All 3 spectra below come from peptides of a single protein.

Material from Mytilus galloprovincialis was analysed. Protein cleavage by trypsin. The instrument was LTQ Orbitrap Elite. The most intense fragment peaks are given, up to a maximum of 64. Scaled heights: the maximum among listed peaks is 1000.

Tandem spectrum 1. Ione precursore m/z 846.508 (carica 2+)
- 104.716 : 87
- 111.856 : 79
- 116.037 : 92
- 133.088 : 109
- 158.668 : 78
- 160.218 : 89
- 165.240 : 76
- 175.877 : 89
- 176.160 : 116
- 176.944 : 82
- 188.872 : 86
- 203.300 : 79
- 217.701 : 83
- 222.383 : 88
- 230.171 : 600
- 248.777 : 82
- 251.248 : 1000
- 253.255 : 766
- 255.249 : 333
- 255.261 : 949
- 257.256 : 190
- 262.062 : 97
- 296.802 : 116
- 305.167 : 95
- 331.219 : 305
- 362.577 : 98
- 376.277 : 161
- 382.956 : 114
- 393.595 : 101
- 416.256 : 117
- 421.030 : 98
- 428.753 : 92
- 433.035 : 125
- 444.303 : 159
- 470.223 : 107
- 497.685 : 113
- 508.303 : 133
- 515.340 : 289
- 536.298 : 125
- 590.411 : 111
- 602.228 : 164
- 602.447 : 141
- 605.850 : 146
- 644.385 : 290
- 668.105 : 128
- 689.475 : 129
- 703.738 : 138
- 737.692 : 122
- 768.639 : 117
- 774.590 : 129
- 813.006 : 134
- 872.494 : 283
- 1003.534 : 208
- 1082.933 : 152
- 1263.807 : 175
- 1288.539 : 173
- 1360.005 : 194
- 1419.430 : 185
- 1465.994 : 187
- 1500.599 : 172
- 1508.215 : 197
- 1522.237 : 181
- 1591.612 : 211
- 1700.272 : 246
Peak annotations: 376.28 = y1 +K(+229.16); 590.41 = y3 +LT; 689.48 = y4 +V; 331.22 = b1 +(+229.16)-T; 444.30 = b2 +L; 515.34 = b3 +A; 644.39 = b4 +E; 872.49 = b6 +LD; 1003.53 = b7 +M; 230.17 = whole tag
Matches:
* (+229.16)-TLAELDMVLTK(+229.16): almost certain

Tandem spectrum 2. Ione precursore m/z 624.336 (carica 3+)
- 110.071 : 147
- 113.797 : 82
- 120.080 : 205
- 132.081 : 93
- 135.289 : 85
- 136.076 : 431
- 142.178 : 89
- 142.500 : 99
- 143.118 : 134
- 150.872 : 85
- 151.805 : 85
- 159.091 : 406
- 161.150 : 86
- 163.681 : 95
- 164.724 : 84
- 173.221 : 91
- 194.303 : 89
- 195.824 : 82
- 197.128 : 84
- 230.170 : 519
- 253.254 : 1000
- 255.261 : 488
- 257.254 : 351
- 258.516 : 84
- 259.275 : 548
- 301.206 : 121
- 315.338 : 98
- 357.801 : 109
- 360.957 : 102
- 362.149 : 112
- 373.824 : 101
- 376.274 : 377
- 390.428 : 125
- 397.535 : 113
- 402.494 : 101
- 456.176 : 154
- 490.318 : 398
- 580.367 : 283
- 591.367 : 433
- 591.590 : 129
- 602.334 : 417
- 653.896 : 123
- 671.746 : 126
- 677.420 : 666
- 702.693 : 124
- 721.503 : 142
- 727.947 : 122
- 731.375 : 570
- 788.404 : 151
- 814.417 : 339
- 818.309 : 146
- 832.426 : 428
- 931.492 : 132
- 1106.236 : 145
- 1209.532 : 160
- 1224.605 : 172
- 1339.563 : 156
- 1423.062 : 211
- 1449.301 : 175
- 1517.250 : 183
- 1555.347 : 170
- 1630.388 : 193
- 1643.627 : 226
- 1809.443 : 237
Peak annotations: 376.27 = y1 +K(+229.16); 490.32 = y3 +GG; 591.37 = y4 +T; 301.21 = b1 +(+229.16)-A; 602.33 = b4 +VSD; 731.38 = b5 +E; 832.43 = b6 +T; 931.49 = b7 +V; 814.42 = b6-H2O; 136.08 = Y immonium; 159.09 = W immonium; 230.17 = whole tag
Matches:
* (+229.16)-AVSDETVYWTGGK(+229.16): almost certain

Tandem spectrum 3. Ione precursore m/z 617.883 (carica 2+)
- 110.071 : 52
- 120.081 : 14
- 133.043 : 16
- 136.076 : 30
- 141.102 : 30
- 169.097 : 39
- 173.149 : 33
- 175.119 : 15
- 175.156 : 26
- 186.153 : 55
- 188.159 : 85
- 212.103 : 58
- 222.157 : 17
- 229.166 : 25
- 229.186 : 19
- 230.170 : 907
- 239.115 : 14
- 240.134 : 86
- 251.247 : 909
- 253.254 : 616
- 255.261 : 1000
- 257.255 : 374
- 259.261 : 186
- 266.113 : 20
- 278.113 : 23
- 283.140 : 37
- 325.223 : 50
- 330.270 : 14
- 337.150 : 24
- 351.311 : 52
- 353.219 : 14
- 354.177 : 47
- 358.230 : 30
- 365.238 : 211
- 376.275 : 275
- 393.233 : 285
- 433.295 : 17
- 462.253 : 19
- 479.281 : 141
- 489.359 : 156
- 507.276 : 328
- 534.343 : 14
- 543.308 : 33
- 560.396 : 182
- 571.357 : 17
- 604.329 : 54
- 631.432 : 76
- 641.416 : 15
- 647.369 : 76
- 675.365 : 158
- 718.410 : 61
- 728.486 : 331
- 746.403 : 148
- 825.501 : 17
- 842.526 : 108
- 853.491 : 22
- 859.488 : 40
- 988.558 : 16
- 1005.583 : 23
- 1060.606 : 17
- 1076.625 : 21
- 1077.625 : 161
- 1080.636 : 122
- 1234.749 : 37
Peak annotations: 376.28 = y1 +K(+229.16); 489.36 = y2 +I; 560.40 = y3 +A; 631.43 = y4 +A; 728.49 = y5 +P; 842.53 = y6 +N; 393.23 = b1 +(+229.16)-Y; 507.28 = b2 +N; 604.33 = b3 +P; 675.37 = b4 +A; 746.40 = b5 +A; 859.49 = b6 +I; 825.50 = y6-NH3; 365.24 = a1; 479.28 = a2; 647.37 = a4; 718.41 = a5; 1234.75 = parent; 240.13 = int. PAA; 283.14 = int. NPA; 353.22 = int. PAAI; 354.18 = int. NPAA; 136.08 = Y immonium; 230.17 = whole tag
Matches:
* (+229.16)-YNPAAIK(+229.16): almost certain

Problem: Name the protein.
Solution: Metalloendopeptidase (MGAL_10B038792, A0A8B6CNH6).

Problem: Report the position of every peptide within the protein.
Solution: TLAELDMVLTK (80-90), AVSDETVYWTGGK (107-119), YNPAAIK (238-244).

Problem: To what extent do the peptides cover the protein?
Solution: Coverage = 31/665 residues = 5%.